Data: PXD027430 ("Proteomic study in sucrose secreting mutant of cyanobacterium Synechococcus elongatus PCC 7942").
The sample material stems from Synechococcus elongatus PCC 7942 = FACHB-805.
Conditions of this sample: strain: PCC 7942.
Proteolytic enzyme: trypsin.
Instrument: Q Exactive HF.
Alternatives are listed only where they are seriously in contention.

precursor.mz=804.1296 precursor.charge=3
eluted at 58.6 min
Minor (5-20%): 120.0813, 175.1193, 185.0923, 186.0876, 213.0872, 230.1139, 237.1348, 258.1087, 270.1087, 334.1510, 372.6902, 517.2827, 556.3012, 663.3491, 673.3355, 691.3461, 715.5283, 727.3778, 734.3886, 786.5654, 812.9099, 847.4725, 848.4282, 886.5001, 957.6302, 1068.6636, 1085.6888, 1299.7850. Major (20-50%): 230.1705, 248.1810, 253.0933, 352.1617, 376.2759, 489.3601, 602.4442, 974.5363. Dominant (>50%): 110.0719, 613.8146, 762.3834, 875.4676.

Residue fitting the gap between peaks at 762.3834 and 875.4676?
It works out to 113.0842, which fits leucine or isoleucine (L/I) (residue mass 113.0841).

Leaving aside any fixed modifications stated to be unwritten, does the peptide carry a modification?
Yes, as follows: a TMT 6/10/11-plex tag on the N-terminus and a TMT 6/10/11-plex tag on K19.

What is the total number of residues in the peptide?
Number of residues: 19.

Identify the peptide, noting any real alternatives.
(tmt)-GTESSAIVHDVQGNALILK(tmt) (confidence 0.99)

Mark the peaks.
| m/z | ion |
|---|---|
| 110.0719 | immonium H |
| 186.0876 | internal QG |
| 230.1705 | whole tag |
| 237.1348 | internal VH |
| 253.0933 | internal HD |
| 352.1617 | internal VHD |
| 376.2759 | y1 |
| 489.3601 | y2 |
| 517.2827 | b3 |
| 556.3012 | b9++ |
| 602.4442 | y3 |
| 613.8146 | b10++ |
| 663.3491 | b11++ |
| 673.3355 | b5-H2O |
| 691.3461 | b5 |
| 715.5283 | y4 |
| 727.3778 | b12++ |
| 734.3886 | a6 |
| 762.3834 | b6 |
| 786.5654 | y5 |
| 812.9099 | b14++ |
| 847.4725 | a7 |
| 848.4282 | b15++ |
| 875.4676 | b7 |
| 957.6302 | y7 |
| 974.5363 | b8 |
| 1068.6636 | y8-NH3 |
| 1085.6888 | y8 |
| 1299.7850 | y10 |

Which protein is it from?
Uncharacterized protein (Synpcc7942_1434, Q31NA5), residues 77 to 95.

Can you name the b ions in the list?
b3, b5, b6, b7, b8, b9, b10, b11, b12, b14 and b15.

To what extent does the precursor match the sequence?
Calculated m/z: 804.1284; error: +1.5 ppm.